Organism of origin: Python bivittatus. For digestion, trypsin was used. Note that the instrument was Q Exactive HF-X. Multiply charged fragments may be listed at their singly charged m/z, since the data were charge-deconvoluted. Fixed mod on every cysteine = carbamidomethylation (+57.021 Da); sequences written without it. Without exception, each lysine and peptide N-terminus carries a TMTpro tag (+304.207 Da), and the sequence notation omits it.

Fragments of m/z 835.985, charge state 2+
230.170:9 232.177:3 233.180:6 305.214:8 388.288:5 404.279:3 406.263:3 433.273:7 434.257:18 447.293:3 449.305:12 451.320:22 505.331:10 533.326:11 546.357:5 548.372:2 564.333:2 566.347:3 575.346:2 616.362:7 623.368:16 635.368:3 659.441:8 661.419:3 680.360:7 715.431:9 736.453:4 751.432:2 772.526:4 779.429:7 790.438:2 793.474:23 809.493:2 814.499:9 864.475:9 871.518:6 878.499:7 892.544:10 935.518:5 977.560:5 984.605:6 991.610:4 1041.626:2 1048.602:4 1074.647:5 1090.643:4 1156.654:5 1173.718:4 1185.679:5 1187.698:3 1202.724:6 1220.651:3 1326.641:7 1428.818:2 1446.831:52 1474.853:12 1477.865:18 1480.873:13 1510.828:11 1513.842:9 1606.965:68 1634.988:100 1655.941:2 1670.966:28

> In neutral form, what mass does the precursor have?
Evaluating 2 × (m/z − 1.00728) gives 1669.955 Da.

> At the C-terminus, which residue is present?
Lysine, written K.

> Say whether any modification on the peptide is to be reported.
Yes. To report: oxidation on M3.

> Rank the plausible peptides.
EVM(+15.99)VVGIGDK
Certainty: near certain

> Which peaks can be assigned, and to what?
* 305.21 = cleaved tag
* 406.26 = a1
* 434.26 = b1
* 451.32 = y1
* 505.33 = a2
* 533.33 = b2
* 566.35 = y2
* 616.36 = b3-64
* 623.37 = y3
* 680.36 = b3
* 715.43 = b4-64
* 736.45 = y4
* 751.43 = a4
* 779.43 = b4
* 793.47 = y5
* 814.50 = b5-64
* 871.52 = b6-64
* 878.50 = b5
* 892.54 = y6
* 935.52 = b6
* 984.61 = b7-64
* 991.61 = y7
* 1041.63 = b8-64
* 1048.60 = b7
* 1074.65 = y8-64
* 1156.65 = b9-64
* 1173.72 = y9-64
* 1220.65 = b9
* 1670.97 = prec